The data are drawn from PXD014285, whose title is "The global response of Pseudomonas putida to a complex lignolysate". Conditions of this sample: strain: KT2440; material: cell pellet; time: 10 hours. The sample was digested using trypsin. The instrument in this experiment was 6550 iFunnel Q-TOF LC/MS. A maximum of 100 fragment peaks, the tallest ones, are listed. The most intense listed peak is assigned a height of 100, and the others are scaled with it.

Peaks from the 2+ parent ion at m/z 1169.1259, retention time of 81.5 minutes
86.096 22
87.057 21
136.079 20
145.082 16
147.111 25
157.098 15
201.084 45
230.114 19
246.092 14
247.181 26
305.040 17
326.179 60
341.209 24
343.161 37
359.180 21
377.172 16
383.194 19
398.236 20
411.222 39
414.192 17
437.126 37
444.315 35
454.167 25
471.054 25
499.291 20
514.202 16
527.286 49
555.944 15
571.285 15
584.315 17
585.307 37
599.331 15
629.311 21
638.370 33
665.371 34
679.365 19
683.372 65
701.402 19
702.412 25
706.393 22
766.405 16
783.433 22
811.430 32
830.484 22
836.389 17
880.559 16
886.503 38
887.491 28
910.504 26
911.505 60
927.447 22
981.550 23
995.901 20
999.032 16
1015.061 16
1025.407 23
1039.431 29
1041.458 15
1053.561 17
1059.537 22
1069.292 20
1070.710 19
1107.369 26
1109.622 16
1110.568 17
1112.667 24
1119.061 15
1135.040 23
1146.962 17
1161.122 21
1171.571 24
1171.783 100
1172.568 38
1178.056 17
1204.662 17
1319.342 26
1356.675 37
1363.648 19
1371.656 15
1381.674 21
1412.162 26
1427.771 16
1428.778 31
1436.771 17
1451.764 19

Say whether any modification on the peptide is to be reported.
No reportable modification.

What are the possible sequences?
1. AAAEALGVQVAEDLLGQGAEAILK, probability 0.99

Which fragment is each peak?
86.10 imm(L/I) | 147.11 y1 | 343.16 b4 | 398.24 LGVQ internal | 414.19 b5 | 444.32 y4 | 527.29 b6 | 584.32 b7 | 665.37 b8-H2O | 683.37 b8 | 783.43 a9 | 811.43 b9 | 886.50 y9 | 910.50 b10 | 981.55 b11 | 1053.56 y21-H2O^2 | 1110.57 b12 | 1112.67 y11 | 1427.77 y14 | 1451.76 b15

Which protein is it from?
Porphobilinogen deaminase (hemC, Q88RE5), residues 281 to 304.

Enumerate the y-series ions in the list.
y1, y4, y9, y11 and y14.

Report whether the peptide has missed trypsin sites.
The peptide contains none.